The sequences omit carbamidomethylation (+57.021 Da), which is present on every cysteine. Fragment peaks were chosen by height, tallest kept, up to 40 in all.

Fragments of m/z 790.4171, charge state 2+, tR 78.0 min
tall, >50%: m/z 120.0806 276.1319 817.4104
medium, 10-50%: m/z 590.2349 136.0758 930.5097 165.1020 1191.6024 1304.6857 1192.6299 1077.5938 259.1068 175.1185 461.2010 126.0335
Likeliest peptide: FQLNFIGTNAGELR, 0.90
Mods: none
Calculated monoisotopic mass: 1578.8154 Da
Precursor error: +2.7 ppm
Matched intensity: 62%
Bonds covered: 4 of 13
Protein: Capsular polysaccharide biosynthesis protein Cps4G (cps4G, A0A0H2UNE9)
Residues: 206-219
Measured neutral mass: 1578.820 Da
Order not shown by the fragments: F1-Q2, N4-I6, G7-L13
Matched peaks:
120.08,immonium F
276.13,b2
817.41,y8
1191.60,y11
1304.69,y12
259.11,b2-NH3
175.12,y1

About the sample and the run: Organism of origin: Streptococcus pneumoniae TIGR4. Sample details: strain: TIGR4; material: purified 70S ribosome; extract: in-gel trypsin digest, three gel slices. The peptides come from proteins digested with trypsin. Analysis was carried out on Q Exactive HF.